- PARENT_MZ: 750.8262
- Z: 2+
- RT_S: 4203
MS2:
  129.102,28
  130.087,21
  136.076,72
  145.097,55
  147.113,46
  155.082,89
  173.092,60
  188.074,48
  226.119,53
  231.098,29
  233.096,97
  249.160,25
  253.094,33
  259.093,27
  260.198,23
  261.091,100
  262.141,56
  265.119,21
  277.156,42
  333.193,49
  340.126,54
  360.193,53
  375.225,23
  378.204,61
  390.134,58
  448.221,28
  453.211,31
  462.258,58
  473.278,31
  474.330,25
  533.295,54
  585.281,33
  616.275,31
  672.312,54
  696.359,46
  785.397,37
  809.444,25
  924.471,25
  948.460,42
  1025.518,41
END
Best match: MEEYYLSHDWK
Confidence in the match: confident
Precursor mass error: -0.8 ppm
Intensity explained: 42%
Backbone bonds with an ion: 9 of 10
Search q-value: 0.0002
Organism: Fusobacterium nucleatum
Order taken from the database: M1-E2
Explained peaks: 129.102 -> y1-H2O, 130.087 -> y1-NH3, 136.076 -> imm(Y), 147.113 -> y1, 233.096 -> a2, 261.091 -> b2, 333.193 -> y2, 340.126 -> SHD internal, 390.134 -> b3, 448.221 -> y3, 453.211 -> LSHD internal, 585.281 -> y4, 672.312 -> y5, 785.397 -> y6, 948.460 -> y7
Apparently also in the isolation window: ATATETDLYASIDK (2+, m/z 749.87): 173.092 -> b2, 262.141 -> y2, 375.225 -> y3, 462.258 -> y4, 533.295 -> y5, 696.359 -> y6, 809.444 -> y7, 924.471 -> y8, 1025.518 -> y9

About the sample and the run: organism=Fusobacterium nucleatum subsp. nucleatum ATCC 23726. Experimental condition: strain: ATCC 23726; material: cells; genome: NZ_CP028109.1. Proteolysis: trypsin. Spectra were acquired by HCD fragmentation; the instrument was Orbitrap Fusion.